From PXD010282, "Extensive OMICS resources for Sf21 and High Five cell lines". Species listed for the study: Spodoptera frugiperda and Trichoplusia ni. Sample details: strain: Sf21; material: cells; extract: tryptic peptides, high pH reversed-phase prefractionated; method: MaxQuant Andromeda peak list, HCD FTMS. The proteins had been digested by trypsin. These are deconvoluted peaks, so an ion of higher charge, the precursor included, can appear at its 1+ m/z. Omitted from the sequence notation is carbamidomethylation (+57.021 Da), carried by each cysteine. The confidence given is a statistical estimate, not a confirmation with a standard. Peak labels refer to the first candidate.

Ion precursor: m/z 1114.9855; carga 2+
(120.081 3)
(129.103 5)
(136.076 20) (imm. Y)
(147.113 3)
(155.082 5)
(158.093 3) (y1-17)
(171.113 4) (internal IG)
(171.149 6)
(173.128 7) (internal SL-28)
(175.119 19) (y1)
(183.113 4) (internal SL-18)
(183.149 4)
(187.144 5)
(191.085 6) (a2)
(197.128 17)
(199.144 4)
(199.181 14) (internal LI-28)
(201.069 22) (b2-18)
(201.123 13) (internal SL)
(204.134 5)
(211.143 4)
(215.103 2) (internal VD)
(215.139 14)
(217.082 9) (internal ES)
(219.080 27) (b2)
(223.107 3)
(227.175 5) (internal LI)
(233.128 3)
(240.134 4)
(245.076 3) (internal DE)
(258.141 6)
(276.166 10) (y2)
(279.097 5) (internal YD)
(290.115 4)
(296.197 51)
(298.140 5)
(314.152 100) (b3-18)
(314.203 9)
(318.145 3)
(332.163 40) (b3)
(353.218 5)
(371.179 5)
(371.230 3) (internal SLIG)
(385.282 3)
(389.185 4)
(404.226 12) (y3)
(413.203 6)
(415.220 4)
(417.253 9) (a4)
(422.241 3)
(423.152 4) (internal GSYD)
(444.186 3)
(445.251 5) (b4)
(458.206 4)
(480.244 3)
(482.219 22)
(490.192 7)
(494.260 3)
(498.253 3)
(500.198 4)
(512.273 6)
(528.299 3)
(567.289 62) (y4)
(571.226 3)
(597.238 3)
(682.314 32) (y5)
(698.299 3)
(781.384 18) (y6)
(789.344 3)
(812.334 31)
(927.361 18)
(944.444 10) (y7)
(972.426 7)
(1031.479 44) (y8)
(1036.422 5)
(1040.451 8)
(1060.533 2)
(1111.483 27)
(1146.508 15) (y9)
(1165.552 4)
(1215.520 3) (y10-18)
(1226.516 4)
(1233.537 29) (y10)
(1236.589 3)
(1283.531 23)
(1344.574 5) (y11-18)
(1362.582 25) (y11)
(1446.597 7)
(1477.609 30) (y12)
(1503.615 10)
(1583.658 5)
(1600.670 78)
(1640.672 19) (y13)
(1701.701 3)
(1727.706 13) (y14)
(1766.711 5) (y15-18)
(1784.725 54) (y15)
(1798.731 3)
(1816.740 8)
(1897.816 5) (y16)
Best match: MSLIGSYDESDSYVDYQTR
Conf.: secure, 99%
Modified residues: none | Calculated mass: 2227.9579 Da | Bonds covered: 17 of 18 | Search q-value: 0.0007 | Observed mass: 2227.956 Da | Order taken from the database: M1-S2